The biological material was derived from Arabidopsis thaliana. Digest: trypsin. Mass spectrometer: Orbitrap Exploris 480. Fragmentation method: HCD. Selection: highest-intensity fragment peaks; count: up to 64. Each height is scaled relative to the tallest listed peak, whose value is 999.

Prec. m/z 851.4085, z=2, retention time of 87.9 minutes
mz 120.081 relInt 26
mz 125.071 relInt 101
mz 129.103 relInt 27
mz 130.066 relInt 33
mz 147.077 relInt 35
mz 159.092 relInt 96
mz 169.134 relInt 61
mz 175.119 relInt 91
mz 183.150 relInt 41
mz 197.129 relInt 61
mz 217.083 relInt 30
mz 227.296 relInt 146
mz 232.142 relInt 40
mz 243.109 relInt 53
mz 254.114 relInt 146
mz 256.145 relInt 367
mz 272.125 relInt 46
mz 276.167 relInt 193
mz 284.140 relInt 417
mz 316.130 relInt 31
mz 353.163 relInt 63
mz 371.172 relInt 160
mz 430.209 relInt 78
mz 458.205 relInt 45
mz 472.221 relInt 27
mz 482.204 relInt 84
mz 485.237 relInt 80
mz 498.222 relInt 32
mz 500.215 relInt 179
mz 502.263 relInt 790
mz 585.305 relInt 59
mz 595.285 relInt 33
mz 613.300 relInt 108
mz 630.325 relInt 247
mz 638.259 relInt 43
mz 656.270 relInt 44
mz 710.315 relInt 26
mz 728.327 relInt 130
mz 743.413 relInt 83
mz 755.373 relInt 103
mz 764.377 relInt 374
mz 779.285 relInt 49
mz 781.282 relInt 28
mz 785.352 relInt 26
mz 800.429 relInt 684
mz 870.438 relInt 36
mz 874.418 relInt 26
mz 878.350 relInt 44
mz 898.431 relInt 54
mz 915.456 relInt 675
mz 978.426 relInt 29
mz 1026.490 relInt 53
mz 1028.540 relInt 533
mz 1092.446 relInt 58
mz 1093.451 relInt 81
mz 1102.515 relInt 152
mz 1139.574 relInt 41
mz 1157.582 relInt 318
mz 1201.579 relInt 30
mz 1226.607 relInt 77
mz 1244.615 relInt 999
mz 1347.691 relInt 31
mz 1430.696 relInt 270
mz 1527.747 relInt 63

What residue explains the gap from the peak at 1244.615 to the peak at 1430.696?
A gap of 186.081 fits tryptophan (W), residue mass 186.079.

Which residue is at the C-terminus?
R, that is, arginine.

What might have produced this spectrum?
{"SSPWSELDGLQPETR": 0.99}

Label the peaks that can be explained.
y1+ +R: 175.119
y2+ +T: 276.167
y4+ +PE: 502.263
y5+ +Q: 630.325
y6+ +L: 743.413
y7+ +G: 800.429
y8+ +D: 915.456
y9+ +L: 1028.540
y10+ +E: 1157.582
y11+ +S: 1244.615
y12+ +W: 1430.696
y13+ +P: 1527.747
y13++: 764.377
b3+ +SSP: 272.125
b4+ +W: 458.205
y4-NH3+: 485.237
y5-NH3+: 613.300
y8-NH3+: 898.431
y10-H2O+: 1139.574
y11-H2O+: 1226.607
y13-H2O++: 755.373
b3-H2O+: 254.114
b6-H2O+: 656.270
a2+: 147.077
a4+: 430.209
SE internal: 217.083
PW-CO internal: 256.145
PW internal: 284.140
SPW-H2O internal: 353.163
SPW internal: 371.172
PWSE internal: 500.215
PWSELD internal: 728.327
W immonium: 159.092

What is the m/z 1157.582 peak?
m/z 1157.582 is y10+: the last 10 residues (ELDGLQPETR), charge 1+.

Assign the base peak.
m/z 1244.615 is identified as y11+, representing the last 11 residues (SELDGLQPETR), charge 1+.

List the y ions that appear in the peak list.
y1, y2, y4, y5, y6, y7, y8, y9, y10, y11, y12 and y13.

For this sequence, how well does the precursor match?
Calculation gives m/z 851.4076, hence an error of +1.1 ppm.